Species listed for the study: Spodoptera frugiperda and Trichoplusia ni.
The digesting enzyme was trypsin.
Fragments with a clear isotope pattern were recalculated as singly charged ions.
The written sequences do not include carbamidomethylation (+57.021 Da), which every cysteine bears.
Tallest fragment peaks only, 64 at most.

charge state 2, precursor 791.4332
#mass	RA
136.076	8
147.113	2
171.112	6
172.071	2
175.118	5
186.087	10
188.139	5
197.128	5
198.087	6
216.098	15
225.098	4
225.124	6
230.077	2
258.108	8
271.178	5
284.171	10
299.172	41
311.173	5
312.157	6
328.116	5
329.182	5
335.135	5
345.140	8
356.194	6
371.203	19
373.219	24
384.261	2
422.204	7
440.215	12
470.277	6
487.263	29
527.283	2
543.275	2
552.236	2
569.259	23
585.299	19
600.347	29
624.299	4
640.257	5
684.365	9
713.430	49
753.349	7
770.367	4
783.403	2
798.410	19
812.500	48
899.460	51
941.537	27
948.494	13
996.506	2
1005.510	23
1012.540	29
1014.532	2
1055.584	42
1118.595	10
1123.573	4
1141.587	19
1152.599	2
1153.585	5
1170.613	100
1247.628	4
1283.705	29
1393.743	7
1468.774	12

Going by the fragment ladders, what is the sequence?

A neutral mass of 1580.852 Da follows from the precursor at m/z 791.4332 with charge 2+.

From a start of water plus a proton (19.018), the y ions read from the C-terminal end:
y1 175.118: +156.100 = R
y3 373.219: +198.101 = a gap that fits P + T (order open)
y4 487.263: +114.044 = N
y5 600.347: +113.084 = L/I
y6 713.430: +113.083 = L/I
y7 812.500: +99.070 = V
y8 941.537: +129.037 = E
y9 1055.584: +114.047 = N
y10 1170.613: +115.029 = D
y11 1283.705: +113.092 = L/I
y13 1468.774: +185.069 = a gap that fits A + N, or G + Q (order open)
What is left from the last y ion to MH+: 113.09 = L/I

b series from the N-terminal end, starting value H+ (1.007):
b2 171.112: +170.105 = a gap that fits A + V, or G + L/I (order open)
b3 299.172: +128.060 = Q
b5 527.283: +228.111 = a gap that fits D + L/I, or E + V, or M + P (order open)
b7 770.367: +243.084 = a gap that fits D + Q, or E + N, or G + W (order open)

From b 171.112, y 1468.774 and the neutral mass: 57.02 = G

Sequence with mass gaps: LGQLDNEVLLN{198.101}R. Leu and Ile weigh the same, so both are written L.

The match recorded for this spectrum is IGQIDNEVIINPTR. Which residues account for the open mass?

198.101 = PT (calculated 198.100)
Calculated mass 1580.852 Da; observed 1580.852 Da.

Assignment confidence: high, 99%
Marked peaks: b2 at 171.112, y1 at 175.118, internal-GQ at 186.087, internal-DN at 230.077, a3 at 271.178, b3 at 299.172, y3-17 at 356.194, y3 at 373.219, y4 at 487.263, b5 at 527.283, y5 at 600.347, b6-17 at 624.299, y6 at 713.430, b7-17 at 753.349, b7 at 770.367, y7 at 812.500, y8 at 941.537, y9 at 1055.584, y10-18 at 1152.599, y10-17 at 1153.585, y10 at 1170.613, y11 at 1283.705, y12-18 at 1393.743, y13 at 1468.774